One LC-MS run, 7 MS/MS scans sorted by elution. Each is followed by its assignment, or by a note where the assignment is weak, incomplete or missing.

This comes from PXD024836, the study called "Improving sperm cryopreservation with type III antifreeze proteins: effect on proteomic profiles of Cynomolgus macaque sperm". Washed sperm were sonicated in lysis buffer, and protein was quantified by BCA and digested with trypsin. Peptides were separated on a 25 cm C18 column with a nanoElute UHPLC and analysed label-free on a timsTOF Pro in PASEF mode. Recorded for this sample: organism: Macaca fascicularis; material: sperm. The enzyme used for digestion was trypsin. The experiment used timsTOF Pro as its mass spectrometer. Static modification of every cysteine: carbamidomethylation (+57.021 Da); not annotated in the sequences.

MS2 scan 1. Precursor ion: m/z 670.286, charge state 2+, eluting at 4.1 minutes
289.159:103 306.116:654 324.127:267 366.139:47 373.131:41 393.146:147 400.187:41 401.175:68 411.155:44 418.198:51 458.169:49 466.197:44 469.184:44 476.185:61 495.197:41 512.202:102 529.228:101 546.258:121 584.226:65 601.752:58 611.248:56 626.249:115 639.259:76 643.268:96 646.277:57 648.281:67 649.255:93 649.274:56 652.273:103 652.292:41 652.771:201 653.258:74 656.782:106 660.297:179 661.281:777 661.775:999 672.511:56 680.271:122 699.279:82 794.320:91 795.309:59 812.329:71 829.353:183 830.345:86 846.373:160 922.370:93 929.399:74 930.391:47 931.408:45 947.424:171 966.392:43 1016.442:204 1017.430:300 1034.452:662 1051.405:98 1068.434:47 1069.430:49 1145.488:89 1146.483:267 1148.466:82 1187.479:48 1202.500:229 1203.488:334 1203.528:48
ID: HGES[Dehydrated]TWNQENR
How sure: 50%
Close rivals: HGEST[Dehydrated]WNQENR (confidence 30%); HGE[Dehydrated]STWNQENR (confidence 10%)
Neutral mass: 1338.557 Da
Assignments for the first candidate:
289.159 103 y2
306.116 654 b3-18
324.127 267 b3
366.139 47 ?
373.131 41 ?
393.146 147 b4
400.187 41 y3-18
401.175 68 y3-17
411.155 44 ?
418.198 51 y3
458.169 49 ?
466.197 44 ?
469.184 44 ?
476.185 61 b5-18
495.197 41 ?
512.202 102 ?
529.228 101 y4-17
546.258 121 y4
584.226 65 ?
601.752 58 y10(2+)
611.248 56 ?
626.249 115 ?
639.259 76 ?
643.268 96 y5-17
646.277 57 ?
648.281 67 ?
649.255 93 ?
649.274 56 ?
652.273 103 a6
652.292 41 ?
652.771 201 ?
653.258 74 ?
656.782 106 ?
660.297 179 y5
661.281 777 precursor-18(2+)
661.775 999 precursor-17(2+)
672.511 56 ?
680.271 122 b6
699.279 82 ?
794.320 91 b7
795.309 59 ?
812.329 71 ?
829.353 183 y6-17
830.345 86 ?
846.373 160 y6
922.370 93 b8
929.399 74 y7-18
930.391 47 y7-17
931.408 45 ?
947.424 171 y7
966.392 43 ?
1016.442 204 y8
1017.430 300 ?
1034.452 662 ?
1051.405 98 b9
1068.434 47 ?
1069.430 49 ?
1145.488 89 y9
1146.483 267 ?
1148.466 82 ?
1187.479 48 ?
1202.500 229 y10
1203.488 334 ?
1203.528 48 ?

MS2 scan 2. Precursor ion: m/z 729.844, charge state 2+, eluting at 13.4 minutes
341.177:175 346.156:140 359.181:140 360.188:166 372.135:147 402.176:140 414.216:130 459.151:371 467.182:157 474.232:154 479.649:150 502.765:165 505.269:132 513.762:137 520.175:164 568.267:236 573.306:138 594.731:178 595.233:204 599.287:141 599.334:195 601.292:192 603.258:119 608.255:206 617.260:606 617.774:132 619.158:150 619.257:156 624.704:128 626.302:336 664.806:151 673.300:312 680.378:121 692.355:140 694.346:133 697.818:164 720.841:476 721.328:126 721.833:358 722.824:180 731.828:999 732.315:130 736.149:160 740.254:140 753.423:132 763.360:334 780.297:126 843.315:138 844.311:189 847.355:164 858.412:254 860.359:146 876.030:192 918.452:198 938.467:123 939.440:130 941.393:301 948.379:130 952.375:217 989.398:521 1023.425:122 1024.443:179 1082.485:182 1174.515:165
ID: LLDKEEEENPDK
How sure: 45%
Close rivals: something unlisted (confidence 55%)
Neutral mass: 1457.673 Da
Assignments:
341.177 175 y3-18
346.156 140 ?
359.181 140 ?
360.188 166 ?
372.135 147 ?
402.176 140 ?
414.216 130 ?
459.151 371 ?
467.182 157 ?
474.232 154 ?
479.649 150 ?
502.765 165 ?
505.269 132 ?
513.762 137 ?
520.175 164 ?
568.267 236 ?
573.306 138 ?
594.731 178 ?
595.233 204 ?
599.287 141 b10(2+)
599.334 195 b5
601.292 192 ?
603.258 119 ?
608.255 206 y10-17(2+)
617.260 606 ?
617.774 132 ?
619.158 150 ?
619.257 156 ?
624.704 128 ?
626.302 336 ?
664.806 151 ?
673.300 312 y11(2+)
680.378 121 ?
692.355 140 ?
694.346 133 ?
697.818 164 ?
720.841 476 precursor-18(2+)
721.328 126 precursor-17(2+)
721.833 358 ?
722.824 180 ?
731.828 999 ?
732.315 130 ?
736.149 160 ?
740.254 140 ?
753.423 132 ?
763.360 334 ?
780.297 126 ?
843.315 138 y7-17
844.311 189 ?
847.355 164 ?
858.412 254 ?
860.359 146 y7
876.030 192 ?
918.452 198 ?
938.467 123 ?
939.440 130 ?
941.393 301 ?
948.379 130 ?
952.375 217 ?
989.398 521 y8
1023.425 122 ?
1024.443 179 ?
1082.485 182 b9-18
1174.515 165 ?

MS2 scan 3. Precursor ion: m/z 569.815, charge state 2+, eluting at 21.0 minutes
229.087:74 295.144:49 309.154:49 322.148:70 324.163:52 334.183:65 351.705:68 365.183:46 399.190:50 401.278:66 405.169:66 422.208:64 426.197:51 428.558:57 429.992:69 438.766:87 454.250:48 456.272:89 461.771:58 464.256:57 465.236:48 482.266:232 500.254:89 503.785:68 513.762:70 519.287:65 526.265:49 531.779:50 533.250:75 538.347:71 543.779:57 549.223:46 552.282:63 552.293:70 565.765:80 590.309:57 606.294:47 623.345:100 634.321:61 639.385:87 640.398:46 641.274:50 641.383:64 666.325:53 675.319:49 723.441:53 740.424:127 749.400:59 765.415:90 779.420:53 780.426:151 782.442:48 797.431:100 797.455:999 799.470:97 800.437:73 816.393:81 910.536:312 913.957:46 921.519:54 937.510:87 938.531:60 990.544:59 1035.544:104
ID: NNLGTTHLLR
How sure: 85%
Close rivals: something unlisted (confidence 15%)
Mods: none; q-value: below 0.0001; Neutral mass: 1137.615 Da; Cleavage: one end was not made by the enzyme
Assignments:
229.087 74 b2
295.144 49 ?
309.154 49 ?
322.148 70 ?
324.163 52 b3-18
334.183 65 ?
351.705 68 ?
365.183 46 ?
399.190 50 b4
401.278 66 y3
405.169 66 ?
422.208 64 ?
426.197 51 ?
428.558 57 ?
429.992 69 ?
438.766 87 ?
454.250 48 ?
456.272 89 ?
461.771 58 ?
464.256 57 ?
465.236 48 ?
482.266 232 ?
500.254 89 ?
503.785 68 y9-18(2+)
513.762 70 ?
519.287 65 ?
526.265 49 ?
531.779 50 ?
533.250 75 ?
538.347 71 y4
543.779 57 ?
549.223 46 ?
552.282 63 ?
552.293 70 ?
565.765 80 ?
590.309 57 ?
606.294 47 ?
623.345 100 ?
634.321 61 ?
639.385 87 y5
640.398 46 ?
641.274 50 ?
641.383 64 ?
666.325 53 ?
675.319 49 ?
723.441 53 ?
740.424 127 y6
749.400 59 ?
765.415 90 ?
779.420 53 ?
780.426 151 y7-17
782.442 48 ?
797.431 100 ?
797.455 999 y7
799.470 97 ?
800.437 73 ?
816.393 81 ?
910.536 312 y8
913.957 46 ?
921.519 54 ?
937.510 87 ?
938.531 60 ?
990.544 59 ?
1035.544 104 ?

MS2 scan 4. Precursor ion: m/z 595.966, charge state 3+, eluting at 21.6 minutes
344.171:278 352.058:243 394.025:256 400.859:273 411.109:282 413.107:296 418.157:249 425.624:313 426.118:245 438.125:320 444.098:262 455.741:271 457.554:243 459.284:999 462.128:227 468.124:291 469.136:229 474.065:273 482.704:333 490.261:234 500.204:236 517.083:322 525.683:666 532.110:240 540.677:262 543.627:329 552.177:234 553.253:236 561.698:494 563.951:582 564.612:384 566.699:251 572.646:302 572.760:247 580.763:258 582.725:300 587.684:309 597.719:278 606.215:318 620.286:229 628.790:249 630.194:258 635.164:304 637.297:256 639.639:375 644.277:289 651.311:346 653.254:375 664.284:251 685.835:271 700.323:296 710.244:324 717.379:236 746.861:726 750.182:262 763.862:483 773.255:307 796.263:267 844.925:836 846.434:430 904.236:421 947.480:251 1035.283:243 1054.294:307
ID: PPVPRPEHCEGAAAGLK
How sure: 55%
Close rivals: something unlisted (confidence 45%)
Neutral mass: 1784.876 Da
Assignments:
344.171 278 ?
352.058 243 ?
394.025 256 ?
400.859 273 ?
411.109 282 ?
413.107 296 ?
418.157 249 ?
425.624 313 ?
426.118 245 ?
438.125 320 ?
444.098 262 ?
455.741 271 b8(2+)
457.554 243 ?
459.284 999 y5
462.128 227 ?
468.124 291 ?
469.136 229 ?
474.065 273 ?
482.704 333 ?
490.261 234 ?
500.204 236 ?
517.083 322 ?
525.683 666 ?
532.110 240 ?
540.677 262 ?
543.627 329 ?
552.177 234 ?
553.253 236 ?
561.698 494 ?
563.951 582 ?
564.612 384 ?
566.699 251 ?
572.646 302 ?
572.760 247 ?
580.763 258 ?
582.725 300 ?
587.684 309 ?
597.719 278 ?
606.215 318 ?
620.286 229 y12(2+)
628.790 249 b11(2+)
630.194 258 ?
635.164 304 ?
637.297 256 ?
639.639 375 ?
644.277 289 ?
651.311 346 ?
653.254 375 ?
664.284 251 ?
685.835 271 ?
700.323 296 ?
710.244 324 ?
717.379 236 ?
746.861 726 y14(2+)
750.182 262 ?
763.862 483 b15(2+)
773.255 307 ?
796.263 267 ?
844.925 836 y16(2+)
846.434 430 ?
904.236 421 ?
947.480 251 ?
1035.283 243 ?
1054.294 307 ?

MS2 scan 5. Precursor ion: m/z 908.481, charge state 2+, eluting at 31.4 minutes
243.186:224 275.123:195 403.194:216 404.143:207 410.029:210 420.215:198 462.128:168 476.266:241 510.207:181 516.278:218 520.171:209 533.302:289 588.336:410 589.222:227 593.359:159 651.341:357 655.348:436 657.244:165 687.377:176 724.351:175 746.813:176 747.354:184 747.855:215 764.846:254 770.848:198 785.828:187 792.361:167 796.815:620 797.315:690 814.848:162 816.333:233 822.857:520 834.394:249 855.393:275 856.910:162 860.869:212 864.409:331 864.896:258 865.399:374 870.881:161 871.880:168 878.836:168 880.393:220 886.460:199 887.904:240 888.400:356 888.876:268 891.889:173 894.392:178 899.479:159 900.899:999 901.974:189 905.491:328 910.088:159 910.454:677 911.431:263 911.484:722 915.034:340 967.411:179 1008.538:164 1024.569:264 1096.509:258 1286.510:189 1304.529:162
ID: no confident match
Neutral mass: 1814.947 Da

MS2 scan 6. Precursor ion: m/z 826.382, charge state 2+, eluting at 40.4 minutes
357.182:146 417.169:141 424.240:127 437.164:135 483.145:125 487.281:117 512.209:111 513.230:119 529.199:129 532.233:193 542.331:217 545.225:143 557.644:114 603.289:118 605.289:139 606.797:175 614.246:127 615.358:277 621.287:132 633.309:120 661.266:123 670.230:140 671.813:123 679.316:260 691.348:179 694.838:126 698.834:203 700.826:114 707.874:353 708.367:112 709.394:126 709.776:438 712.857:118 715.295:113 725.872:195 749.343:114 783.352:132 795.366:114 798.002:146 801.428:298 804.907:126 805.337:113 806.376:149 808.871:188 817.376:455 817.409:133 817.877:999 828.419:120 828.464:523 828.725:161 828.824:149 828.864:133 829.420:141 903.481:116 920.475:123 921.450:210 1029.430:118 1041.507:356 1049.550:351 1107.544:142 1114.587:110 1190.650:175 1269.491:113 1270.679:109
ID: QEWTSTLDKDCIR
How sure: 30%
Close rivals: something unlisted (confidence 70%)
Neutral mass: 1650.749 Da
Assignments:
357.182 146 ?
417.169 141 ?
424.240 127 ?
437.164 135 ?
483.145 125 ?
487.281 117 ?
512.209 111 ?
513.230 119 ?
529.199 129 ?
532.233 193 ?
542.331 217 ?
545.225 143 b4
557.644 114 ?
603.289 118 ?
605.289 139 ?
606.797 175 ?
614.246 127 b5-18
615.358 277 ?
621.287 132 ?
633.309 120 ?
661.266 123 ?
670.230 140 ?
671.813 123 ?
679.316 260 ?
691.348 179 y5
694.838 126 ?
698.834 203 ?
700.826 114 ?
707.874 353 ?
708.367 112 ?
709.394 126 ?
709.776 438 ?
712.857 118 ?
715.295 113 b6-18
725.872 195 ?
749.343 114 ?
783.352 132 ?
795.366 114 ?
798.002 146 ?
801.428 298 ?
804.907 126 ?
805.337 113 ?
806.376 149 y6
808.871 188 ?
817.376 455 precursor-18(2+)
817.409 133 ?
817.877 999 precursor-17(2+)
828.419 120 ?
828.464 523 ?
828.725 161 ?
828.824 149 ?
828.864 133 ?
829.420 141 ?
903.481 116 ?
920.475 123 ?
921.450 210 ?
1029.430 118 ?
1041.507 356 ?
1049.550 351 ?
1107.544 142 y9
1114.587 110 ?
1190.650 175 ?
1269.491 113 ?
1270.679 109 ?

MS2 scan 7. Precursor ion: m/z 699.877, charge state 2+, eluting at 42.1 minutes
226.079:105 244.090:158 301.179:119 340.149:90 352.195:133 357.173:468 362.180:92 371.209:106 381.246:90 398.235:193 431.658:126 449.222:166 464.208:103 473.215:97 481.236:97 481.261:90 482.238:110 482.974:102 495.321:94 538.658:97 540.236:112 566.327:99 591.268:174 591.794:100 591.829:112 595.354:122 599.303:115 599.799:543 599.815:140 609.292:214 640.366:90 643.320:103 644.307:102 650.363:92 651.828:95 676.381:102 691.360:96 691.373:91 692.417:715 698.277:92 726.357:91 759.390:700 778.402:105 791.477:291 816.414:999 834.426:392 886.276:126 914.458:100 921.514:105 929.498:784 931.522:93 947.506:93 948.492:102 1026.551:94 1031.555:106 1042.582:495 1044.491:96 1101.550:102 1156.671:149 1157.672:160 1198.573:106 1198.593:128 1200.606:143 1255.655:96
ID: DQLLLGPTYAT[Dehydrated]PK
How sure: 75%
Close rivals: DQLLLGPT[Dehydrated]YATPK (confidence 10%); something unlisted (confidence 15%)
Neutral mass: 1397.739 Da
Assignments for the first candidate:
226.079 105 b2-18
244.090 158 b2
301.179 119 ?
340.149 90 b3-17
352.195 133 ?
357.173 468 b3
362.180 92 ?
371.209 106 ?
381.246 90 int LLGP
398.235 193 y4
431.658 126 ?
449.222 166 ?
464.208 103 ?
473.215 97 ?
481.236 97 ?
481.261 90 ?
482.238 110 ?
482.974 102 ?
495.321 94 ?
538.658 97 ?
540.236 112 ?
566.327 99 ?
591.268 174 ?
591.794 100 ?
591.829 112 ?
595.354 122 ?
599.303 115 ?
599.799 543 ?
599.815 140 ?
609.292 214 ?
640.366 90 b6
643.320 103 ?
644.307 102 ?
650.363 92 ?
651.828 95 ?
676.381 102 ?
691.360 96 precursor-17(2+)
691.373 91 ?
692.417 715 ?
698.277 92 ?
726.357 91 ?
759.390 700 y7
778.402 105 ?
791.477 291 ?
816.414 999 y8
834.426 392 ?
886.276 126 ?
914.458 100 ?
921.514 105 ?
929.498 784 y9
931.522 93 ?
947.506 93 ?
948.492 102 ?
1026.551 94 ?
1031.555 106 ?
1042.582 495 y10
1044.491 96 ?
1101.550 102 ?
1156.671 149 ?
1157.672 160 ?
1198.573 106 ?
1198.593 128 ?
1200.606 143 ?
1255.655 96 ?